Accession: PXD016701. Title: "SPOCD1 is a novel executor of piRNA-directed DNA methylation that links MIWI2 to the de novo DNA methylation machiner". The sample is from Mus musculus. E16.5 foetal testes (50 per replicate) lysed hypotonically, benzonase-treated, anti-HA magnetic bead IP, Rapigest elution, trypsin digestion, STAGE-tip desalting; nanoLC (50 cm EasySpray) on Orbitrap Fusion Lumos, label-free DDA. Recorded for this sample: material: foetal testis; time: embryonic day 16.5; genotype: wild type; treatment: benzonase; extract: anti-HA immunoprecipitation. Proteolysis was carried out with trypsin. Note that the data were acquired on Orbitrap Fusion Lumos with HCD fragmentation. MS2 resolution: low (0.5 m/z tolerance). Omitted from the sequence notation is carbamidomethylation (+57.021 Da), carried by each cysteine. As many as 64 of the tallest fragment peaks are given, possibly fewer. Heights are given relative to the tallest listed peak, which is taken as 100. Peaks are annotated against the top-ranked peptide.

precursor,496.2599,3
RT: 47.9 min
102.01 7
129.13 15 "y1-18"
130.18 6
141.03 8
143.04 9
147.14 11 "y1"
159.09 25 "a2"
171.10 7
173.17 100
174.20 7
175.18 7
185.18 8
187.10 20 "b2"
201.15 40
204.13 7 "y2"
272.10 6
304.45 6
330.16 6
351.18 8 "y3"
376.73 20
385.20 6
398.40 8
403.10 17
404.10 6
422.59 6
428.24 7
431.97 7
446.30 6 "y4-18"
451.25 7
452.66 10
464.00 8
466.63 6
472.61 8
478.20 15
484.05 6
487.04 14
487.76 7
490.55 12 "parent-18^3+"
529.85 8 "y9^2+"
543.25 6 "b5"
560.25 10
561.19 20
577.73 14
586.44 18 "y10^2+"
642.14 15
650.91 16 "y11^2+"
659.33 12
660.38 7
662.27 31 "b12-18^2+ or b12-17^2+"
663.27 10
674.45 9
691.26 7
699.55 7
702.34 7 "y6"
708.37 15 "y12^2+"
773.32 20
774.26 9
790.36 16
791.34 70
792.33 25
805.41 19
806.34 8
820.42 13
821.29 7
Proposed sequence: ADELNNKHTIFGK, near certain, 99%
Modified residues: none | Chemical formula: C65H103N19O21 | Calculated monoisotopic mass: 1485.7576 Da | Error: +0.2 ppm | Matched intensity: 23% | From protein: Spliceosome-associated protein CWC27 homolog (Cwc27, Q3TKY6) | Organism: Mus musculus